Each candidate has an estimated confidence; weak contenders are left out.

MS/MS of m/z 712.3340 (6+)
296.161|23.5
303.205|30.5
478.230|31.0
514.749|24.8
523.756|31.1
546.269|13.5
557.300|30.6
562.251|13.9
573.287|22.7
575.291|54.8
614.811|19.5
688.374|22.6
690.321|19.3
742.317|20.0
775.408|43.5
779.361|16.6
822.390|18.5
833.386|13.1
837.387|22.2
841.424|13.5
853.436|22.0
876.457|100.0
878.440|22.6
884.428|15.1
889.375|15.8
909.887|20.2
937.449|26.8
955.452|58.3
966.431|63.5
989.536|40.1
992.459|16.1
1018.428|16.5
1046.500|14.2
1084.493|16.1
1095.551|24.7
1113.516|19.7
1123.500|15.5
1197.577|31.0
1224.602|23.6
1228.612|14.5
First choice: EIAAEHGFEFEEAGTSVIDHHNYDQTLDSGDHTTLVVGK [60%]
Observed mass: 4267.960 Da
Labelled peaks:
b3-H2O	296.161
y3	303.205
y11^2+	557.300
y12^2+	614.811
b7-H2O	690.321
y22^3+	822.390
b8-H2O	837.387
y24^3+	884.428
b9-H2O	966.431
b10-H2O	1113.516
y12	1228.612

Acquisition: The study covers Caenorhabditis elegans and Homo sapiens. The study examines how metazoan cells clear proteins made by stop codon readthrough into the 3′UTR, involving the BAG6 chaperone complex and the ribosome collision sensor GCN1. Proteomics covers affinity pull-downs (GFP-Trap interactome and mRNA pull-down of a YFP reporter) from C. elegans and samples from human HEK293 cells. The sample was digested using trypsin. The measurements used Q Exactive HF as the mass spectrometer and HCD for fragmentation.